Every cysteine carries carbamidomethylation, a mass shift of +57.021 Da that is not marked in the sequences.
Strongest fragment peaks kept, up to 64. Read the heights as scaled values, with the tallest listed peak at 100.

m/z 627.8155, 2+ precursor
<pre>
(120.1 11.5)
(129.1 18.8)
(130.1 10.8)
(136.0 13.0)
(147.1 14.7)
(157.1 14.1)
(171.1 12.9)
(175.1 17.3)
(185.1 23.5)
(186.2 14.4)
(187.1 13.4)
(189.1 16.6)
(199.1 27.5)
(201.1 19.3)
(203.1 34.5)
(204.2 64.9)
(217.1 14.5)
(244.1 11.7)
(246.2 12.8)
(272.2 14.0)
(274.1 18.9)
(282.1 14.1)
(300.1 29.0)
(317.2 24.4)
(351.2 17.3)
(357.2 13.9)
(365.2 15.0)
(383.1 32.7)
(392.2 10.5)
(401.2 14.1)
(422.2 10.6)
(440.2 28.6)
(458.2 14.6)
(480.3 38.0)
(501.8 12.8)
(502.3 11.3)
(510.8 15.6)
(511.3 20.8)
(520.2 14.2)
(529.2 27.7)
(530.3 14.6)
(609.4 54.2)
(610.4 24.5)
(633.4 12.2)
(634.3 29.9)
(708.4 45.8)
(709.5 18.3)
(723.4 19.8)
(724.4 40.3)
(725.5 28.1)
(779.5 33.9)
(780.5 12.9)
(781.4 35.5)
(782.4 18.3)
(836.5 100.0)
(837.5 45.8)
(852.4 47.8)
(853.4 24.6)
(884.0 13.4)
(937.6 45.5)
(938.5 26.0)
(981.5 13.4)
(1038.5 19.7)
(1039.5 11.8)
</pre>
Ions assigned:
147.1  y1 +K
204.2  y2 +G
317.2  y3 +I
480.3  y4 +Y
609.4  y5 +E
708.4  y6 +V
779.5  y7 +A
836.5  y8 +G
937.6  y9 +T
1038.5  y10 +T
217.1  b2 +ES
129.1  y1-H2O
199.1  b2-H2O
300.1  b3-H2O
401.2  b4-H2O
458.2  b5-H2O
529.2  b6-H2O
189.1  a2
136.0  imm Y
610.4  y5 13C
709.5  y6 13C
780.5  y7 13C
837.5  y8 13C
1039.5  y10 13C
Suggested sequence: ESTTGAVEYIGK, 0.99
PTMs: none; Calculated mass: 1253.6139 Da; Error: +2.0 ppm; Bond coverage: 10 of 11; Protein match: Uncharacterized protein (Nmar_1495, A9A4T7); Protein's organism: Nitrosopumilus maritimus; Order taken from the database: E1-S2

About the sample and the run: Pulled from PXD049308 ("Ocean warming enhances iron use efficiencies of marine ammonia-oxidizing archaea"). The sample originates from Nitrosopumilus maritimus SCM1. Mid-exponential cells; proteins extracted by modified bead-beating method, trypsin digested; LC-MS/MS on Dionex nanoLC coupled to Thermo Orbitrap Fusion. Experimental condition: strain: SCM1; material: whole cells; medium: trace metal clean medium with 1 mM ammonia. Digestion enzyme: trypsin. Spectra from Orbitrap Fusion. The fragment scans are low resolution (about ±0.5 m/z).